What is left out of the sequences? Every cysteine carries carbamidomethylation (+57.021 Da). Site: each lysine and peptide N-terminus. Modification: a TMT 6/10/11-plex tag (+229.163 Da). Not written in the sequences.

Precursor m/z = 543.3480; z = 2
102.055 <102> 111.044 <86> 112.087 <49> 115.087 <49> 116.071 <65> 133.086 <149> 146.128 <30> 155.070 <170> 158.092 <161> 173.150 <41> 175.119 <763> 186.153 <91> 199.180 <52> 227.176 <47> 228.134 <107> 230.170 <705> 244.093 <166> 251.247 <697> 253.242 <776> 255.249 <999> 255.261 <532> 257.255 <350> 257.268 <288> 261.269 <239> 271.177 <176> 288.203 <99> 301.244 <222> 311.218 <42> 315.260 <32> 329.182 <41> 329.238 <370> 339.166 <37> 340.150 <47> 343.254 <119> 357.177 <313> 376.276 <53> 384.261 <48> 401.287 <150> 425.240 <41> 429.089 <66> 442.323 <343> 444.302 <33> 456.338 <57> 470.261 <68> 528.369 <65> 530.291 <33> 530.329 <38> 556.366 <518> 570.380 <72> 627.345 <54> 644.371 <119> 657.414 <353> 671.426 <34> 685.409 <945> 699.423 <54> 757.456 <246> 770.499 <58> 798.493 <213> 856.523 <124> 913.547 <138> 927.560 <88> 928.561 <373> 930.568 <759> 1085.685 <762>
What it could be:
- VLNELLR 0.99
PTMs: only the fixed ones
Chemical formula: C46[13C]4H89N12[15N]O13
Error: +0.7 ppm
Share of listed intensity explained: 49%
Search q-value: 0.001
Observed mass: 1084.681 Da
Labelled peaks:
* 175.119 = y1 +R
* 288.203 = y2 +L
* 401.287 = y3 +L
* 530.329 = y4 +E
* 644.371 = y5 +N
* 757.456 = y6 +L
* 329.238 = b1 +V
* 442.323 = b2 +L
* 556.366 = b3 +N
* 685.409 = b4 +E
* 798.493 = b5 +L
* 158.092 = y1-NH3
* 271.177 = y2-NH3
* 384.261 = y3-NH3
* 627.345 = y5-NH3
* 301.244 = a1
* 528.369 = a3
* 657.414 = a4
* 770.499 = a5
* 1085.685 = parent
* 339.166 = internal-LNE-H2O
* 357.177 = internal-LNE
* 470.261 = internal-LNEL
* 102.055 = immonium E
* 112.087 = immonium R-NH3
* 230.170 = tag ion

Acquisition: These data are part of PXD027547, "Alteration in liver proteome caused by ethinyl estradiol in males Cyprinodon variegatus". Derived from Cyprinodon variegatus. The protease here was trypsin. Acquisition was done on LTQ Orbitrap Elite.